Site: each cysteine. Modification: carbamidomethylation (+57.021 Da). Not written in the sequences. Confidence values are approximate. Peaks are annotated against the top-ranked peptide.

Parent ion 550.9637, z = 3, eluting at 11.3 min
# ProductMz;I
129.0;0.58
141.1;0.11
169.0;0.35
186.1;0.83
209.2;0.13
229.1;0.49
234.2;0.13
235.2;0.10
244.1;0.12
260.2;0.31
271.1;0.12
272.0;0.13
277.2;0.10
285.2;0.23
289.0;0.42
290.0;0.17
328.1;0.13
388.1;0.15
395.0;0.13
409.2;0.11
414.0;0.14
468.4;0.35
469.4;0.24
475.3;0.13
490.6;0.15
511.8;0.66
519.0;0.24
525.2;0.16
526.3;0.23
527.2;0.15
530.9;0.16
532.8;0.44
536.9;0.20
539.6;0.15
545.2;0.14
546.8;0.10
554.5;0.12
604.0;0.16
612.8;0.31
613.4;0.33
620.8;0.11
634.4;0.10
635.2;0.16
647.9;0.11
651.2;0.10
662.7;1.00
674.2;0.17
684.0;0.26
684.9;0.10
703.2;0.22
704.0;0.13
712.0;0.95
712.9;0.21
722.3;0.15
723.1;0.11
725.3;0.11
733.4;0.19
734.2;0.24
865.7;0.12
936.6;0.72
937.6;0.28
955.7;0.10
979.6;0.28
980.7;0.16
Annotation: y2 +SK = 234.2, y4 +PH = 468.4, y9 = 979.6, y9(2+) = 490.6, y10(2+) +K = 554.5, y11(2+) +C = 634.4, y12(2+) +V = 684.0, y13(2+) +V = 733.4, b2 +GQ = 186.1, b3 +V = 285.2, b8(2+) = 414.0, y1-H2O = 129.0, y9 M+1 = 980.7
Likeliest peptide: GQVVCKPGSVK[Carbamyl]PHSK
Probability: 40%
Other contenders: [Carbamyl]-GQVVCKPGSVKPHSK (25%); GQVVCK[Carbamyl]PGSVKPHSK (15%)
Precursor neutral mass: 1649.869 Da

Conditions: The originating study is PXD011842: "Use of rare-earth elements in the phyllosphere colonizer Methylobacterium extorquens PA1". organism=Methylorubrum extorquens PA1. The sample: strain: PA1; material: bacterial cells. Protease: trypsin. Fragment spectra were generated by HCD and measured on Orbitrap Fusion. Fragments were measured at unit resolution, so match them within 0.5 m/z.